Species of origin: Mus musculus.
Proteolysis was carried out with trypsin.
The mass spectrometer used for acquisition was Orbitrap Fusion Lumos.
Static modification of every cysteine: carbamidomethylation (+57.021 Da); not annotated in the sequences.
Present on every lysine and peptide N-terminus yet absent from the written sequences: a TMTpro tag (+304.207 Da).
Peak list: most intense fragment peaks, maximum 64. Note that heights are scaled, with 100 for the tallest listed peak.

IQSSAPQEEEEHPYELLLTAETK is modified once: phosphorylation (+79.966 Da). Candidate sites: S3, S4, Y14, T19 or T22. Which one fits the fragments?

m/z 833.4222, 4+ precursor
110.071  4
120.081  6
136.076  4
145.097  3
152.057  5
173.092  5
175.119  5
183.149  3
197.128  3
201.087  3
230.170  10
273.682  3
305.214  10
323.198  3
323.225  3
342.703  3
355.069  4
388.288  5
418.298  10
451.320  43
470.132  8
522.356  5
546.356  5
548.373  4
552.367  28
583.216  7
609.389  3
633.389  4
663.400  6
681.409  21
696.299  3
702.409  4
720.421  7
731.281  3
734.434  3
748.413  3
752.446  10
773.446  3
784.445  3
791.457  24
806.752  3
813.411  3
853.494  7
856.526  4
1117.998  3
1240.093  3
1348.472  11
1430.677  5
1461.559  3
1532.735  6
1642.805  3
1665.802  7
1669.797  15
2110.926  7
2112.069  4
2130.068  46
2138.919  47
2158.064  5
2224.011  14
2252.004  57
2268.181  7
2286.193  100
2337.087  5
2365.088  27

The evidence from b(15) at 2138.919, b(16) at 2252.004 and b(17) at 2365.088 fits Y14 and not T19. The observation of y(2) at 552.367, b(15) at 2138.919 and b(16) at 2252.004 is consistent with Y14 and inconsistent with T22. Modification at Y14 explains b(4) at 720.421, b(11) at 1532.735 and b(12) at 1669.797; modification at S4 does not. Y14 is the site: IQSSAPQEEEEHPY[Phospho]ELLLTAETK.

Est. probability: 0.98
Peak annotations:
* 110.071 = H immonium
* 136.076 = Y immonium
* 145.097 = int TA-28
* 173.092 = int TA
* 201.087 = int AE
* 305.214 = intact tag
* 418.298 = b(1)
* 451.320 = y(1)
* 470.132 = int PY[Phospho]E
* 546.356 = b(2)
* 552.367 = y(2)
* 583.216 = int PY[Phospho]EL
* 633.389 = b(3)
* 663.400 = y(3)-18
* 681.409 = y(3)
* 696.299 = int PY[Phospho]ELL
* 702.409 = b(4)-18
* 720.421 = b(4)
* 734.434 = y(4)-18
* 752.446 = y(4)
* 773.446 = b(5)-18
* 791.457 = b(5)
* 853.494 = y(5)
* 1117.998 = b(16)-17(2+)
* 1532.735 = b(11)
* 1669.797 = b(12)
* 2110.926 = a(15)
* 2138.919 = b(15)
* 2224.011 = a(16)
* 2252.004 = b(16)
* 2337.087 = a(17)
* 2365.088 = b(17)